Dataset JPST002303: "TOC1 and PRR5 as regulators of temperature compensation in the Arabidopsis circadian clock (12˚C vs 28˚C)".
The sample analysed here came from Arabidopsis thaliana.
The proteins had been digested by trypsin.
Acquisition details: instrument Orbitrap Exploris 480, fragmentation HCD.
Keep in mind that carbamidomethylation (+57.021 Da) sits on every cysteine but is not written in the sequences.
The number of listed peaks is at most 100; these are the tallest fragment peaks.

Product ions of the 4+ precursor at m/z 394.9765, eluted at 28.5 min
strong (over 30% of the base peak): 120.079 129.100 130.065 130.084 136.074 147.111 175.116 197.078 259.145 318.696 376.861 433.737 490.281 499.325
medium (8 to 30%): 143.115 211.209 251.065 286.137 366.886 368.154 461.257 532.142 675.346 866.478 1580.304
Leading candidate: VADAQIITEHPVKR - 90%
Modifications: none
Formula: C69H117N21O21
Mass error: +2.3 ppm
Share of listed intensity explained: 38%
Backbone bonds with an ion: 6 of 13
Observed mass: 1575.877 Da
Fragment assignments: y_1 at 175.116, y_4 at 499.325, y_5 2+ at 318.696, y_7 at 866.478, y_7 2+ at 433.737, y_8 2+ at 490.281, b_3 at 286.137, a_2 at 143.115, internal TEH at 368.154